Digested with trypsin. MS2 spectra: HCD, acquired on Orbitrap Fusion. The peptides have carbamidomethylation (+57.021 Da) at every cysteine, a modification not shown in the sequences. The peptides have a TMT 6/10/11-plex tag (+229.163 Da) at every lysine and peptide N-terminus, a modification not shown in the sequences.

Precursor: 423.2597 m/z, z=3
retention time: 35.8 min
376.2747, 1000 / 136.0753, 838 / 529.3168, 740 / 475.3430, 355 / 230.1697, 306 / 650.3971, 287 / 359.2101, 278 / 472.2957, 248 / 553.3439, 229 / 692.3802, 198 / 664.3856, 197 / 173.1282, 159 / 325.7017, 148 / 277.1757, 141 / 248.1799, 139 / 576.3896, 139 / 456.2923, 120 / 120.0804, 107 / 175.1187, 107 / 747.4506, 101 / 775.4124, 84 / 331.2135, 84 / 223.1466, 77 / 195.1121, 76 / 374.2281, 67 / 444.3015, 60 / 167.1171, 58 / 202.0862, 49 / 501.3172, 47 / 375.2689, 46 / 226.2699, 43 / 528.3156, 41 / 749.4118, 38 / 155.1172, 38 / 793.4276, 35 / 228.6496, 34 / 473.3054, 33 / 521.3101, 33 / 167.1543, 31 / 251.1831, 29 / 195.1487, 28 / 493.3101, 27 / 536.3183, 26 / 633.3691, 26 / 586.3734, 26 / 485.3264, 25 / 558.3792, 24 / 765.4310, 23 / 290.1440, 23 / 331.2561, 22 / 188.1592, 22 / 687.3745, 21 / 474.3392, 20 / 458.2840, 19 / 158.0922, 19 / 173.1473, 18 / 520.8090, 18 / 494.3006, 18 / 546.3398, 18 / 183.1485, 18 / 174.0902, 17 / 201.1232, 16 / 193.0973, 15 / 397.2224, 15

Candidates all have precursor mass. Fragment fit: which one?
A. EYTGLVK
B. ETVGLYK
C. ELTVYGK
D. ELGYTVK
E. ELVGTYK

Candidate D. Tally of matched b and y ions: 4 for A, 2 for B, 3 for C, 8 for D and 3 for E.

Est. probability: 0.98
What each peak is: 136.0753 [immonium Y] | 173.1282 [internal TV-CO] | 201.1232 [internal TV] | 230.1697 [tag ion] | 331.2135 [a1+] | 359.2101 [b1+] | 376.2747 [y1+] | 444.3015 [a2+] | 472.2957 [b2+] | 475.3430 [y2+] | 501.3172 [a3+] | 529.3168 [b3+] | 558.3792 [y3-H2O+] | 576.3896 [y3+] | 664.3856 [a4+] | 692.3802 [b4+] | 765.4310 [a5+] | 775.4124 [b5-H2O+] | 793.4276 [b5+]